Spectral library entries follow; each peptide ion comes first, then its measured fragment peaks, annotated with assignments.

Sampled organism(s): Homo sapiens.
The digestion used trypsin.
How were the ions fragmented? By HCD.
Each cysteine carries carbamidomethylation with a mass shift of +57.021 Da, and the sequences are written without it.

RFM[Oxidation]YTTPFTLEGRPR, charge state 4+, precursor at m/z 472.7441
120.081/212 = imm(F)
129.103/205
136.076/455 = imm(Y)
139.087/55
175.119/190 = y1
185.092/259
187.144/104 = int. TL-CO
197.128/62 = int. TL-H2O
202.086/63
214.087/48
215.139/53 = int. TL
217.134/309 = int. PF-CO
226.110/105 = b3++
243.152/324 = y4++
245.129/151 = int. PF
247.108/57
249.124/50 = int. FT
259.156/52
261.645/52
272.171/189 = y2
276.183/56 = a2
304.177/115 = b2
313.093/68
317.161/81
328.166/74 = int. TPF-H2O
329.198/51
335.163/90
346.175/115 = int. TPF
349.159/98 = b5-H2O++
358.202/115 = y9+++
359.219/89
364.214/73 = y6++
367.685/191
376.680/49
387.214/148 = b3-CH4SO
388.229/88
399.685/161 = b6-H2O++
414.738/344 = y7++
451.212/389 = b3
468.271/116 = y4-NH3
479.270/59 = y8-H2O++
485.294/151 = y4
488.272/485 = y8++
501.315/111
522.282/170
527.792/61 = y9-H2O++
528.291/84 = y9-NH3++
532.325/74
536.799/999 = y9++
550.276/117 = b4-CH4SO
565.310/82
584.352/50
586.279/149
587.328/107 = y10++
597.312/113 = y5-NH3
614.260/126
633.315/63
697.312/101 = b5-H2O
710.395/82 = y6-NH3
724.375/51
727.421/57 = y6
811.446/96 = y7-NH3
828.467/74 = y7
916.494/51
Match confidence: 0.99

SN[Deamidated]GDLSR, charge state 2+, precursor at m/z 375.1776
115.051/101
129.103/52
131.082/39
157.062/283
157.083/22
158.093/28 = y1-NH3
159.078/83
167.047/28
175.073/141 = a2
175.120/146 = y1
185.057/90 = b2-H2O
187.073/32
198.089/29
201.125/28 = int. LS
202.083/90
203.068/176 = b2
213.994/40
214.084/26
232.005/28
242.078/51 = b3-H2O
242.152/35
245.126/70 = y2-NH3
253.143/59
255.021/62
262.153/300 = y2
270.032/55
271.015/22
271.040/99
271.978/28
272.978/28
274.017/28
281.012/84
283.028/109
284.011/178
285.122/106
286.012/92
287.009/138
288.009/174
289.007/77
311.100/37
313.026/85
316.038/34
326.659/27
327.160/33
327.198/33
331.663/29 = y6++
356.072/67
357.069/114
357.106/79 = b4-H2O
357.226/34 = y3-H2O
357.969/16
358.071/340
358.213/16 = y3-NH3
359.069/193
433.755/94
469.274/142
490.266/202 = y4
529.280/16 = y5-H2O
530.267/16
547.288/999 = y5
626.290/61
644.305/236 = y6-H2O
661.334/27
662.316/264 = y6
Match confidence: 0.99